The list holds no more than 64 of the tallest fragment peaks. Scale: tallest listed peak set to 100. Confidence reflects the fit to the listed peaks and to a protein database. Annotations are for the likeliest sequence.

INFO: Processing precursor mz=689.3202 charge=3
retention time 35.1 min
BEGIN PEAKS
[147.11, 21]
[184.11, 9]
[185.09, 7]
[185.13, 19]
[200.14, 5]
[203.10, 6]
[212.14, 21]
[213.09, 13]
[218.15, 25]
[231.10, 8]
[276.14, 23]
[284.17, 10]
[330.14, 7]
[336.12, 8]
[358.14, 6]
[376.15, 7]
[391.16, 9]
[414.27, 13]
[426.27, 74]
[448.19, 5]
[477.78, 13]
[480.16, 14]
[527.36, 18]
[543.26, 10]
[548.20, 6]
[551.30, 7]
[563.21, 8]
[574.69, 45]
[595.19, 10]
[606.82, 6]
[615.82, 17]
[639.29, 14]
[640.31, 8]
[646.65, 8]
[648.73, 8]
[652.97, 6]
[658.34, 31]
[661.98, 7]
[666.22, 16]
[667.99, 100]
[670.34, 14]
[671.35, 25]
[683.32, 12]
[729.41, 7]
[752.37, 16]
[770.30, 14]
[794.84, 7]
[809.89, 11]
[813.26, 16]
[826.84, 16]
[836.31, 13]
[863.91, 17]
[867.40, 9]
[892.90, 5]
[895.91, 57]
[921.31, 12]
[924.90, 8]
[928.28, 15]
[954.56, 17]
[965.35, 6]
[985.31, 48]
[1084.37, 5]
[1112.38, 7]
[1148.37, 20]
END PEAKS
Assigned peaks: y1 = 147.11; y2 = 218.15; y4 = 414.27; y5 = 527.36; y7 = 729.41; y9 = 954.56; y9²⁺ = 477.78; y10²⁺ = 551.30; y11²⁺ = 615.82; y14²⁺ = 752.37; y15²⁺ = 809.89; y16²⁺ = 867.40; y17²⁺ = 895.91; y18³⁺ = 640.31; b2 = 276.14; b4 = 448.19; b5 = 563.21; b8 = 836.31; b9 = 965.35; b10 = 1112.38; b14²⁺ = 770.30; b15²⁺ = 826.84; b17²⁺ = 924.90; y2-H2O = 200.14; y11-H2O²⁺ = 606.82; y17-CH4SO²⁺ = 863.91; b2-CH4SO = 212.14; prec-CH4SO³⁺ = 667.99; prec-H2O³⁺ = 683.32
Proposed sequence: M(+15.99)KGDDGTDEM(+15.99)PKSDLPVAK
Estimated probability: 99%
Runners-up: -
Modified residues: oxidation on M1 and oxidation on M10
Molecular formula: C84H140N22O34S2
Share of listed intensity explained: 49%
Bonds covered: 13 of 18
Source protein: procollagen-proline 4-dioxygenase (PH4alphaEFB, Q9VA69)
Position in protein: 270-288
Taxon: Drosophila melanogaster
Neutral mass: 2064.939 Da
Residues the ladder does not order: G6-D8, P11-K12, S13-D14, P16-V17

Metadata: Organism(s): Drosophila melanogaster. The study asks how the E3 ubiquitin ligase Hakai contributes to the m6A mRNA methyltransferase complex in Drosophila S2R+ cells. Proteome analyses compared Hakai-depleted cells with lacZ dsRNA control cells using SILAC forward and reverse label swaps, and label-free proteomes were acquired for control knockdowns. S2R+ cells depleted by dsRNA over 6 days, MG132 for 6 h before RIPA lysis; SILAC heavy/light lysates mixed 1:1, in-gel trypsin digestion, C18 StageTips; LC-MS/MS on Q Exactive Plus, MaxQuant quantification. Sample details: strain: S2R+; material: cells; silac mix: Hakai knockdown (heavy) vs lacZ control knockdown (light), forward. Enzyme used for proteolysis: trypsin. Measured on Q Exactive Plus (HCD).